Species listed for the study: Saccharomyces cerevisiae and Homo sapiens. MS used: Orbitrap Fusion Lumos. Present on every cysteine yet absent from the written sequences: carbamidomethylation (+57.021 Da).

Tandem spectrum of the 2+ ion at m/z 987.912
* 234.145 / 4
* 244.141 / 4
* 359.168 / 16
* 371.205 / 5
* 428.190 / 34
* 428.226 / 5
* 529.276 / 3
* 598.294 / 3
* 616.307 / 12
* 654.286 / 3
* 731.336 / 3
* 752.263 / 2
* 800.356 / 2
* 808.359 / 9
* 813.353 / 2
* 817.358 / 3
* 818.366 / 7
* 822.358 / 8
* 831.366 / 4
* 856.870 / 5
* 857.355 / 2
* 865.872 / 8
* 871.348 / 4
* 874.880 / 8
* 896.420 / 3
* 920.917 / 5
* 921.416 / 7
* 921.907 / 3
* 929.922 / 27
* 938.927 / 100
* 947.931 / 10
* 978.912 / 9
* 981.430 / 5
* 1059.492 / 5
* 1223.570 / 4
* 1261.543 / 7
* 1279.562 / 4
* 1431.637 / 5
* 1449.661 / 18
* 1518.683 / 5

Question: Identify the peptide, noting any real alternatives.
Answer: RSDS[Phospho]PENKYSDSTGHSK
ID confidence: 0.99

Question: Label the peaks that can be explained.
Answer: 234.145 -> y2, 244.141 -> b2, 359.168 -> b3, 371.205 -> y3, 428.190 -> b4-H3PO4, 428.226 -> y4, 529.276 -> y5, 598.294 -> y6-H2O, 616.307 -> y6, 654.286 -> b6-H3PO4, 731.336 -> y7, 752.263 -> b6, 800.356 -> y8-H2O, 817.358 -> y15-H3PO4 2+, 818.366 -> y8, 822.358 -> b15-H3PO4 2+, 865.872 -> b16-H3PO4 2+, 871.348 -> b15 2+, 896.420 -> b8-H3PO4, 938.927 -> prec-H3PO4 2+, 978.912 -> prec-H2O 2+, 981.430 -> y9, 1059.492 -> b9-H3PO4, 1223.570 -> y11, 1261.543 -> b11-H3PO4, 1449.661 -> y13, 1518.683 -> y14-H3PO4

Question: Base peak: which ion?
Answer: m/z 938.927 = prec-H3PO4 2+; the whole peptide after loss of phosphoric acid.

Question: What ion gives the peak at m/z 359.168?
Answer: The peak at m/z 359.168 is b3: the first 3 residues (RSD), charge 1+.

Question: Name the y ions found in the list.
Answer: y2, y3, y4, y5, y6, y7, y8, y9, y11 and y13.

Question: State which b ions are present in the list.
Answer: b2, b3, b6 and b15.